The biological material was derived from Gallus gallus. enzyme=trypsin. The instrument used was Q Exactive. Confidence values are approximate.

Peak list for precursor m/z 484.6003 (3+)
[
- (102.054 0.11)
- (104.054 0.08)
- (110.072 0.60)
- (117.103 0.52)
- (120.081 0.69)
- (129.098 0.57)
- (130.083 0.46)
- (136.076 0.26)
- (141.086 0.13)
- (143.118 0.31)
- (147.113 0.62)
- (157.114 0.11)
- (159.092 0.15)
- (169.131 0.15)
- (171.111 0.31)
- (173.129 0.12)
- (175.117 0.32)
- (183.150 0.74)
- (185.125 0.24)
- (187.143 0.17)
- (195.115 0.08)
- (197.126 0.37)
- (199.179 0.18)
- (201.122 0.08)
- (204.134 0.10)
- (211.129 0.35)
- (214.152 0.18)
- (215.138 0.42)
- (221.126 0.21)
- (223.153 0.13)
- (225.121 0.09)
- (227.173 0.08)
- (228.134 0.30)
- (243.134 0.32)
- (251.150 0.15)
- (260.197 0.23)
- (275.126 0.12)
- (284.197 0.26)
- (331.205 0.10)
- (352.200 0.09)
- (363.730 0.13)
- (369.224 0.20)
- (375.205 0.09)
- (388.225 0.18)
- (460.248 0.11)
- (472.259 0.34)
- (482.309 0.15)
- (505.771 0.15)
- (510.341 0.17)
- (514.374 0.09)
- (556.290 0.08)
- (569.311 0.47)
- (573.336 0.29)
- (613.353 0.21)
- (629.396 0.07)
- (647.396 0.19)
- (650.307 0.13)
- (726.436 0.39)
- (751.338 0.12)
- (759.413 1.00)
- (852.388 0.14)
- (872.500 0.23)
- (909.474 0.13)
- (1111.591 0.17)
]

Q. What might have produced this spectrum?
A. VQLTTC[Methylthio]IHHIIK
Match probability: 99%

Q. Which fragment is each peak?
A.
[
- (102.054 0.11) unknown
- (104.054 0.08) unknown
- (110.072 0.60) Imm-H
- (117.103 0.52) unknown
- (120.081 0.69) unknown
- (129.098 0.57) unknown
- (130.083 0.46) unknown
- (136.076 0.26) unknown
- (141.086 0.13) unknown
- (143.118 0.31) unknown
- (147.113 0.62) y_1
- (157.114 0.11) unknown
- (159.092 0.15) unknown
- (169.131 0.15) unknown
- (171.111 0.31) unknown
- (173.129 0.12) unknown
- (175.117 0.32) unknown
- (183.150 0.74) unknown
- (185.125 0.24) unknown
- (187.143 0.17) y_3 2+
- (195.115 0.08) unknown
- (197.126 0.37) unknown
- (199.179 0.18) unknown
- (201.122 0.08) unknown
- (204.134 0.10) unknown
- (211.129 0.35) unknown
- (214.152 0.18) unknown
- (215.138 0.42) unknown
- (221.126 0.21) unknown
- (223.153 0.13) unknown
- (225.121 0.09) unknown
- (227.173 0.08) unknown
- (228.134 0.30) b_2
- (243.134 0.32) unknown
- (251.150 0.15) unknown
- (260.197 0.23) y_2
- (275.126 0.12) unknown
- (284.197 0.26) unknown
- (331.205 0.10) unknown
- (352.200 0.09) unknown
- (363.730 0.13) unknown
- (369.224 0.20) unknown
- (375.205 0.09) unknown
- (388.225 0.18) unknown
- (460.248 0.11) unknown
- (472.259 0.34) unknown
- (482.309 0.15) unknown
- (505.771 0.15) y_8 2+
- (510.341 0.17) y_4
- (514.374 0.09) unknown
- (556.290 0.08) y_9 2+
- (569.311 0.47) unknown
- (573.336 0.29) unknown
- (613.353 0.21) unknown
- (629.396 0.07) unknown
- (647.396 0.19) y_5
- (650.307 0.13) unknown
- (726.436 0.39) unknown
- (751.338 0.12) unknown
- (759.413 1.00) unknown
- (852.388 0.14) unknown
- (872.500 0.23) unknown
- (909.474 0.13) y_7
- (1111.591 0.17) y_9
]

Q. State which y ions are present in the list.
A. y1, y2, y3, y4, y5, y7, y8 and y9.

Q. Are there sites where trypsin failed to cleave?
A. Missed cleavages: none.